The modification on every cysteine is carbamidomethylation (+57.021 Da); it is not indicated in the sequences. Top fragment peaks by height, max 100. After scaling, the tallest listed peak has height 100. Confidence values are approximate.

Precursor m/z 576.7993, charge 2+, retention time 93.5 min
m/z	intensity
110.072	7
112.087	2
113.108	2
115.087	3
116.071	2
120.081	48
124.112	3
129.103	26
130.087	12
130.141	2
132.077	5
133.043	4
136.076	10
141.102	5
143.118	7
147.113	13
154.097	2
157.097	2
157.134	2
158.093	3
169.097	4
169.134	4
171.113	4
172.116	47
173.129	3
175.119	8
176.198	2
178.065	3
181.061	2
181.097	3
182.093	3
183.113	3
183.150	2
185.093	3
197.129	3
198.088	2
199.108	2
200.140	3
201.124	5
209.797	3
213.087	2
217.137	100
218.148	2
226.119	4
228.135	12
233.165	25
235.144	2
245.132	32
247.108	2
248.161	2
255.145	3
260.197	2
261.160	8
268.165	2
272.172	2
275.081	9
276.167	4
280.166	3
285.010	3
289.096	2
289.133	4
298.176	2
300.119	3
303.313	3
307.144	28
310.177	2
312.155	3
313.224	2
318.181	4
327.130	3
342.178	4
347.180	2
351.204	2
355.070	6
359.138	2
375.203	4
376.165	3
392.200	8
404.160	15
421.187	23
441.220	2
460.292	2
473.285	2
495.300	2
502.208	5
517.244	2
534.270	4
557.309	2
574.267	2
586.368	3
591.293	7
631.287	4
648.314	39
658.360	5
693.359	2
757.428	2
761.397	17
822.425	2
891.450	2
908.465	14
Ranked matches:
1) MIFLGGINCK (prob. 50%)
2) MIFIGGINCK (prob. 50%)
The I/L forms fit the peaks equally well.
Neutral mass: 1151.584 Da
Matched peaks (best match): 120.081 (imm F), 129.103 (y1-H2O), 130.087 (y1-NH3), 133.043 (imm C(cam)), 143.118 (internal LG-CO), 147.113 (y1), 171.113 (internal LG), 200.140 (internal IN-CO), 217.137 (a2), 228.135 (internal IN), 233.165 (internal IF-CO), 245.132 (b2), 261.160 (internal IF), 275.081 (internal NC), 289.133 (y2-H2O), 307.144 (y2), 318.181 (internal FLG), 342.178 (internal GGIN), 375.203 (internal FLGG), 392.200 (b3), 404.160 (y3-NH3), 421.187 (y3), 517.244 (y4-NH3), 534.270 (y4), 574.267 (y5-NH3), 591.293 (y5), 631.287 (y6-NH3), 648.314 (y6), 761.397 (y7), 908.465 (y8)

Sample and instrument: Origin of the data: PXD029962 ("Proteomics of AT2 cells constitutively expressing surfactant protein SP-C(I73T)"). The biological material was derived from Mus musculus. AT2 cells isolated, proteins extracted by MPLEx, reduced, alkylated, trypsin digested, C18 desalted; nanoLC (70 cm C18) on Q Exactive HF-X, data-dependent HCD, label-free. Recorded for this sample: strain: C57BL/6J; material: isolated lung alveolar type 2 cells; genotype: wild type (WT/CreERT). enzyme=trypsin. Fragment ions were generated by HCD.